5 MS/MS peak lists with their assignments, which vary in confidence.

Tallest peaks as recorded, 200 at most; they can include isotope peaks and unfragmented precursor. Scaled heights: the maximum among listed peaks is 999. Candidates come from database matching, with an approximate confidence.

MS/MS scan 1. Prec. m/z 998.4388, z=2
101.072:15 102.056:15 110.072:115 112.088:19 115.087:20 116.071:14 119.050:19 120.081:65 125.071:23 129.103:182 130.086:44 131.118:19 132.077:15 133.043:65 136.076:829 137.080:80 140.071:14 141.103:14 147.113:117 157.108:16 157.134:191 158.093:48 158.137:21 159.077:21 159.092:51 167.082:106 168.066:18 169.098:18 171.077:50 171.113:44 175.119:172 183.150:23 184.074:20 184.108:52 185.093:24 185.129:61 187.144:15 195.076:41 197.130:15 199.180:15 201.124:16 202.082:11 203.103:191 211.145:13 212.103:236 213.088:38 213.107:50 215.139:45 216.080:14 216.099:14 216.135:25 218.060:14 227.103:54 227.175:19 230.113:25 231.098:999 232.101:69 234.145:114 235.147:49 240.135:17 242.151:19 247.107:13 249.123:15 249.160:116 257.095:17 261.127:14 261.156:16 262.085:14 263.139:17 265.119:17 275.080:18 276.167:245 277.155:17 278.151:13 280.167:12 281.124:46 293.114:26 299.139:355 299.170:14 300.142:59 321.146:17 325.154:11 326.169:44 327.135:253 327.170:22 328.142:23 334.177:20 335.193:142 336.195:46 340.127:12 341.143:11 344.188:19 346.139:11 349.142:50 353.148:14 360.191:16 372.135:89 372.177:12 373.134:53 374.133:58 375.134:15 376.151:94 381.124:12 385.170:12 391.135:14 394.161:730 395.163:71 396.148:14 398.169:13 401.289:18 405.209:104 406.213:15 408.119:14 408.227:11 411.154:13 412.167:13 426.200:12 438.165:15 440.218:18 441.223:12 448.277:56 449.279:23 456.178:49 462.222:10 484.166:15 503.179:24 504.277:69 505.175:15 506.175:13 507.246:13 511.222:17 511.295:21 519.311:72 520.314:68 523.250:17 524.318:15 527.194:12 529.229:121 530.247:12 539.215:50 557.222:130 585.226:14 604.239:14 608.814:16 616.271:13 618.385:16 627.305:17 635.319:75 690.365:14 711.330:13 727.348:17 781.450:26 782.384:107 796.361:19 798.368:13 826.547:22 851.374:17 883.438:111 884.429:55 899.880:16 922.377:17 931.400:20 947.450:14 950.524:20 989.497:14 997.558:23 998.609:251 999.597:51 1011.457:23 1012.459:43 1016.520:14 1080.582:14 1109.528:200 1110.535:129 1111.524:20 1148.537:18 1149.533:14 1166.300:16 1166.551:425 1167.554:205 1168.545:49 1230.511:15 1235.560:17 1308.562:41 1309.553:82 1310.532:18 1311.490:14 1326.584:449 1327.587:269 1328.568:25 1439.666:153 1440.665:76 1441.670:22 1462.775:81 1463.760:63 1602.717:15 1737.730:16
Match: TEYYIC[Carbamidomethyl]GPETFMVETR
How sure: 90%
Alternative assignments: -
Formula: C88H130N20O29S2; Explained intensity: 62%; Cleavages seen: 13 of 15; From protein: nitric oxide dioxygenase (NCU10051, Q7S074); Order not shown by the fragments: T1-E2, P8-E9
Peak labels:
y1: 175.119
y2: 276.167
y3: 405.209
y4: 504.277
y5: 635.319
y6: 782.384
y7: 883.438
y9: 1109.528
y10: 1166.551
y11: 1326.584
y12: 1439.666
y13: 1602.717
b2: 231.098
b3: 394.161
b4: 557.222
y1-H2O: 157.108
y1-NH3: 158.093
y10-H2O: 1148.537
y11-H2O: 1308.562
y11-NH3: 1309.553
y12-H2O^2+: 711.330
b2-H2O: 213.088
b3-H2O: 376.151
b4-H2O: 539.215
a2: 203.103
a4: 529.229
int C[Carbamidomethyl]G: 218.060
int PE: 227.103
int TF: 249.123
int YI-CO: 249.160
int EY-CO: 265.119
int YI: 277.155
int EY: 293.114
int YY-CO: 299.139
int YY: 327.135
int GPET: 385.170
int EYY-H2O: 438.165
int YYI: 440.218
int EYY: 456.178
Imm-E: 102.056
Imm-R-NH3: 112.088
Imm-F: 120.081
Imm-C(cam): 133.043
Imm-Y: 136.076
Imm-Y 13C: 137.080
b2 13C: 232.101
int YY-CO 13C: 300.142
b3 13C: 395.163
y3 13C: 406.213
y9 13C: 1110.535
y10-H2O 13C: 1149.533
y10 13C: 1167.554
y11 13C: 1327.587
y12 13C: 1440.665
y12 13C2: 1441.670

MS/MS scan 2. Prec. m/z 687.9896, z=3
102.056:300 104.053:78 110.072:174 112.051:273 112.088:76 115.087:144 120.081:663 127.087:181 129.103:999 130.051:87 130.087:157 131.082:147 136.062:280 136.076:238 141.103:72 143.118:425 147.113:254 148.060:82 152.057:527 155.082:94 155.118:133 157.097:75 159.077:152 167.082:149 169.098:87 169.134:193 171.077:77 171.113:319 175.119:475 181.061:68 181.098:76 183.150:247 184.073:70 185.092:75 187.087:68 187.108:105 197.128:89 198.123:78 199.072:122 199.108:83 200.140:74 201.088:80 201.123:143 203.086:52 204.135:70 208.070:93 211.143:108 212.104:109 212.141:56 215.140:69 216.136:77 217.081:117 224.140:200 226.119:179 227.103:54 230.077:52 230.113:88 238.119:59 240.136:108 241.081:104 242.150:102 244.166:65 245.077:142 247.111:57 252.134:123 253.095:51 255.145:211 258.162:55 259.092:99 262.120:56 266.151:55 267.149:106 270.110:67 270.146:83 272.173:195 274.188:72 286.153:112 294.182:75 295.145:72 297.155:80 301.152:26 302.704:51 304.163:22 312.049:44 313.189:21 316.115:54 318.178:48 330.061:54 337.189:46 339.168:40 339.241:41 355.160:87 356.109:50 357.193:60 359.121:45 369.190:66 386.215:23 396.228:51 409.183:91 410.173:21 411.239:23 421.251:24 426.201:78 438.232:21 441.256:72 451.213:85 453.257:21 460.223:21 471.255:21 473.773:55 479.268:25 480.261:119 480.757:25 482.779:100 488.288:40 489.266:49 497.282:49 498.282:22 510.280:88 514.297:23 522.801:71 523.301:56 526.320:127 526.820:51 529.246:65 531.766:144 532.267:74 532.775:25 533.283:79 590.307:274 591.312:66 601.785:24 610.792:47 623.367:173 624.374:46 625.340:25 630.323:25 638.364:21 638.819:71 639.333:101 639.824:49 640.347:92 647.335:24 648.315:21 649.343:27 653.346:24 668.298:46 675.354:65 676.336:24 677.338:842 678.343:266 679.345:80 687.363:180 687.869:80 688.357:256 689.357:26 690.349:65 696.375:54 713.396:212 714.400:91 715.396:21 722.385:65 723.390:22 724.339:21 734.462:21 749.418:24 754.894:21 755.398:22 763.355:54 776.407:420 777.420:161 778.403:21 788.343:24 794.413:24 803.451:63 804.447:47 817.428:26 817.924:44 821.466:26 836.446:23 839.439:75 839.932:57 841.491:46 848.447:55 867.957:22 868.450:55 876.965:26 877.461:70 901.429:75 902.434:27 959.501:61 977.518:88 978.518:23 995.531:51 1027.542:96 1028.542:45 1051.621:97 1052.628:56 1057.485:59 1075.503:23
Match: LGGGRIS[Phospho]PT[Phospho]SSIVSGFNPR
How sure: 35%
Alternative assignments: LGGGRIS[Phospho]PTS[Phospho]SIVSGFNPR (35%); LGGGRIS[Phospho]PTSS[Phospho]IVSGFNPR (25%)
From protein: Protein CASP (NCU04124, Q1K7M7)
Peak labels (top candidate):
y1: 175.119
y2: 272.173
y3: 386.215
y4: 533.283
y4^2+: 267.149
y5: 590.307
y6: 677.338
y6^2+: 339.168
y7: 776.407
b2: 171.113
b5: 441.256
y2-NH3: 255.145
y3-NH3: 369.190
y9-NH3: 959.501
b7-H3PO4: 623.367
b9-H3PO4: 901.429
b9-H3PO4^2+: 451.213
b11-H3PO4: 1075.503
a2: 143.118
a3: 200.140
Imm-R-NH3: 112.088
Imm-F: 120.081
y5 13C: 591.312
b7-H3PO4 13C: 624.374
y6 13C: 678.343
y6 13C2: 679.345
b9-H3PO4 13C: 902.434

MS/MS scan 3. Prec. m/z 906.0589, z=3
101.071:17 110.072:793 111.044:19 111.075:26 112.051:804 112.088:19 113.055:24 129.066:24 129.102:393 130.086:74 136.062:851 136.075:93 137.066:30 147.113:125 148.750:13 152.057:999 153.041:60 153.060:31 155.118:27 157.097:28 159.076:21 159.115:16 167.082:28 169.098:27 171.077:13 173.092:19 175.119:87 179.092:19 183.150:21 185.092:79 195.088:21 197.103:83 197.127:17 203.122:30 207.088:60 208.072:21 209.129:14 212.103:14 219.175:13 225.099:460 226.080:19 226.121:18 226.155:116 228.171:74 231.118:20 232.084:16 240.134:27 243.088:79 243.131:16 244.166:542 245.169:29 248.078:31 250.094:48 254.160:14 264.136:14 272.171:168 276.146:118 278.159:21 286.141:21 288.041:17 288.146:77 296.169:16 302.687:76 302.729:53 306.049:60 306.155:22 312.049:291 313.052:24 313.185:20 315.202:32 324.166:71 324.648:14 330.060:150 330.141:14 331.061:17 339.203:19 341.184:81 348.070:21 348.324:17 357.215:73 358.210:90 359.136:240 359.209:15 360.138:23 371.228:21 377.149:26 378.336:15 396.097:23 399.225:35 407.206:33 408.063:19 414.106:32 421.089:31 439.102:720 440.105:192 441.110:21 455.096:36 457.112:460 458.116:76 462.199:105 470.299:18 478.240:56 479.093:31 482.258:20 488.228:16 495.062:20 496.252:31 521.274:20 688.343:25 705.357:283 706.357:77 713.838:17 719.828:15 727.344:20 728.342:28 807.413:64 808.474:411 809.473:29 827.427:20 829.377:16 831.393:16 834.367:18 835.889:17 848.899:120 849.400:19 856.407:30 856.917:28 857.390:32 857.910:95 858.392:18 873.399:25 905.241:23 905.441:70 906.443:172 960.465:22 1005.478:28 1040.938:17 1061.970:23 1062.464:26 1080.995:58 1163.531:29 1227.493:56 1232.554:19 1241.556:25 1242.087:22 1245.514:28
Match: HSVTAPS[Phospho]RTSNGYDSANGEPSYNPK
How sure: 35%
Alternative assignments: HSVTAPSRTS[Phospho]NGYDSANGEPSYNPK (25%); HSVTAPSRTSNGY[Phospho]DSANGEPSYNPK (10%); HSVTAPSRT[Phospho]SNGYDSANGEPSYNPK (10%)
Peak labels (top candidate):
y1: 147.113
y2: 244.166
y3: 358.210
y4: 521.274
y6: 705.357
y9: 1005.478
y11: 1163.531
b2: 225.099
b3: 324.166
b5: 496.252
y1-H2O: 129.102
y1-NH3: 130.086
y2-H2O: 226.155
y3-NH3: 341.184
y20-H3PO4^2+: 1061.970
b2-H2O: 207.088
b3-H2O: 306.155
b4-H2O: 407.206
b5-H2O: 478.240
b6-H2O^2+: 288.146
b14-H3PO4^2+: 728.342
a2: 197.103
a3: 296.169
precursor-H3PO4^3+: 873.399
int SANG: 330.141
int PSYN: 462.199
Imm-H: 110.072
Imm-R-NH3: 112.088
Imm-Y: 136.075
Imm-H 13C: 111.075
y2 13C: 245.169
y6 13C: 706.357
y20-H3PO4^2+ 13C: 1062.464

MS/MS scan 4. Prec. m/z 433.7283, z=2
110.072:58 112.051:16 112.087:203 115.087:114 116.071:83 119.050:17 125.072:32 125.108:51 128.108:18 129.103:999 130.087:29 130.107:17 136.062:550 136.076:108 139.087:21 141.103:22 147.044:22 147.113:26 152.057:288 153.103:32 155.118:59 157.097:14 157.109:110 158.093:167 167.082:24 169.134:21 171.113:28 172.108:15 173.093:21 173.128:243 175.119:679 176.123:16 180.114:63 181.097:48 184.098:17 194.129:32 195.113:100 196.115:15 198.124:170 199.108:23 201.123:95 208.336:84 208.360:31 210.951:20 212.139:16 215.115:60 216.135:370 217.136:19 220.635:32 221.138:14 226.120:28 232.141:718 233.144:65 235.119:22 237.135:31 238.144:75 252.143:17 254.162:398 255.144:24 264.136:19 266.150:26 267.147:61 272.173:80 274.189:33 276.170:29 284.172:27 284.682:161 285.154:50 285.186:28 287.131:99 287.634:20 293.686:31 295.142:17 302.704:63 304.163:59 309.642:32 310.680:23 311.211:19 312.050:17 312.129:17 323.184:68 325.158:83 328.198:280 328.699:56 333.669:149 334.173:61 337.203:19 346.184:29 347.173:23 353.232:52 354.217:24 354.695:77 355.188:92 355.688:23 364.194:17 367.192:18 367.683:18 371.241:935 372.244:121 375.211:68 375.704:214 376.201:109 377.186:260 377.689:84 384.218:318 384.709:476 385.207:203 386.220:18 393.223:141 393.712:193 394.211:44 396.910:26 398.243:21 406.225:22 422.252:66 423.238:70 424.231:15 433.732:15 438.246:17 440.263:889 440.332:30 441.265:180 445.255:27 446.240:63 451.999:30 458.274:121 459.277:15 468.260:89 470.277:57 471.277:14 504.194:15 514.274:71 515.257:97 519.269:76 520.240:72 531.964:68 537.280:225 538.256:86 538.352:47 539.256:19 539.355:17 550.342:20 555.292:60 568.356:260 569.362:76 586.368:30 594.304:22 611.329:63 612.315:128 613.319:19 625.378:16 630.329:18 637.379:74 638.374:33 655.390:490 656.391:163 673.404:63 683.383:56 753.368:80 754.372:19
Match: LSKS[Phospho]PVR
How sure: 99%
Alternative assignments: -
Formula: C34H64N11O13P; Explained intensity: 38%; Cleavages seen: 5 of 6; From protein: RNA polymerase II holoenzyme cyclin-like subunit (NCU11252, A7UW89); Order not shown by the fragments: K3-S4
Peak labels:
y1: 175.119
y2: 274.189
y3: 371.241
y5^2+: 333.669
y6: 753.368
y6^2+: 377.186
b2: 201.123
y1-H2O: 157.109
y1-NH3: 158.093
y3-H2O: 353.232
y3-NH3: 354.217
y4-H3PO4: 440.263
y4-H3PO4^2+: 220.635
y5-H3PO4: 568.356
y5-H3PO4^2+: 284.682
y5-NH3^2+: 325.158
y6-H3PO4: 655.390
y6-H3PO4^2+: 328.198
b3-H2O: 311.211
b4-H3PO4: 398.243
a2: 173.128
precursor^2+: 433.732
Imm-R-NH3: 112.087
y1 13C: 176.123
y4-H3PO4^2+ 13C: 221.138
y5-H3PO4^2+ 13C: 285.186
y6-H3PO4^2+ 13C: 328.699
y5^2+ 13C: 334.173
y3 13C: 372.244
y6^2+ 13C: 377.689
y4-H3PO4 13C: 441.265
y5-H3PO4 13C: 569.362
y6-H3PO4 13C: 656.391
y6 13C: 754.372

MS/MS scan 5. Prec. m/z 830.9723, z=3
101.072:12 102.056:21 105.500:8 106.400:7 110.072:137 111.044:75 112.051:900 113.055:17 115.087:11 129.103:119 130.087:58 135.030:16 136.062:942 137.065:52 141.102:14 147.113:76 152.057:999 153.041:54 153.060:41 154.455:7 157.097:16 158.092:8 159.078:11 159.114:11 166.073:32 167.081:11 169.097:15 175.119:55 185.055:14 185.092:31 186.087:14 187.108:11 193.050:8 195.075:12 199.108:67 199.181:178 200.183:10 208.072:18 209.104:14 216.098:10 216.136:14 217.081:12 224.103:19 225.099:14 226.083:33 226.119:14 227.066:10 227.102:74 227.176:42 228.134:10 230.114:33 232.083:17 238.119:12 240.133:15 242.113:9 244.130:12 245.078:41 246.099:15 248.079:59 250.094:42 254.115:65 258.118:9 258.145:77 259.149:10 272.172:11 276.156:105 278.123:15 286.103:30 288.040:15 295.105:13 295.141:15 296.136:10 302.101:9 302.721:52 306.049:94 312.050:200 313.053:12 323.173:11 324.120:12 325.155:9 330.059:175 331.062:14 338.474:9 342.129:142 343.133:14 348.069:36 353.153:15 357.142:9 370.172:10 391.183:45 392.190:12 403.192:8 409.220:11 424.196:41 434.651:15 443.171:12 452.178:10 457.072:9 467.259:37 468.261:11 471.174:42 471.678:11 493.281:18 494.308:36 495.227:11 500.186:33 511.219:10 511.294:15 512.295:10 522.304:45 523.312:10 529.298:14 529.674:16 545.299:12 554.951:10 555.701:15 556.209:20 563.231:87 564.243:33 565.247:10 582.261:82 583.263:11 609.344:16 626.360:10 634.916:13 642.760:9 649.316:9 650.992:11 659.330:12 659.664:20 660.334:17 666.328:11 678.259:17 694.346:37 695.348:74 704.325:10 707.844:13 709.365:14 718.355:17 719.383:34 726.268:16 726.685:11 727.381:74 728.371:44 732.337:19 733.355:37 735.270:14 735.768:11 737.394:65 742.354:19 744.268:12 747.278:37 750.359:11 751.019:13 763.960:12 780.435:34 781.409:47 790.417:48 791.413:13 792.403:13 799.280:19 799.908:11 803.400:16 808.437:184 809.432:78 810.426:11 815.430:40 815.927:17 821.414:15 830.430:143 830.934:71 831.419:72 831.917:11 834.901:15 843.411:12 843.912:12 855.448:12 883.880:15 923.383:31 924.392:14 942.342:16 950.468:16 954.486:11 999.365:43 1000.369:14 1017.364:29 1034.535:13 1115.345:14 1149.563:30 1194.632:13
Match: LLSAHSQAPEDEGGS[Phospho]SS[Phospho]DGDDEK
How sure: 40%
Alternative assignments: LLSAHSQAPEDEGGS[Phospho]S[Phospho]SDGDDEK (25%); LLSAHSQAPEDEGGSS[Phospho]S[Phospho]DGDDEK (25%)
From protein: Glycerophosphocholine phosphodiesterase Gde1 (NCU01747, Q1K5R7)
Peak labels (top candidate):
y1: 147.113
y2: 276.156
y3: 391.183
y5: 563.231
y6: 678.259
b2: 227.176
b5: 522.304
b7: 737.394
b8: 808.437
b10: 1034.535
b11: 1149.563
y1-H2O: 129.103
y1-NH3: 130.087
y2-H2O: 258.145
y7-H3PO4: 747.278
y10-H3PO4^2+: 529.674
y11-H3PO4: 1115.345
b7-H2O: 719.383
b8-H2O: 790.417
a2: 199.181
a5: 494.308
a8: 780.435
Imm-Q: 101.072
Imm-E: 102.056
Imm-H: 110.072
a2 13C: 200.183
y2-H2O 13C: 259.149
y3 13C: 392.190
b5 13C: 523.312
b8-H2O 13C: 791.413

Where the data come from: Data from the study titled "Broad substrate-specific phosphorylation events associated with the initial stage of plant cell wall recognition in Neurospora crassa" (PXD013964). Taxon: Neurospora crassa. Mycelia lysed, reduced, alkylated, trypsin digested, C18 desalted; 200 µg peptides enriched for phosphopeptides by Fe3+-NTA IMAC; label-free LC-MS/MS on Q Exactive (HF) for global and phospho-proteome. The proteins were cleaved with trypsin.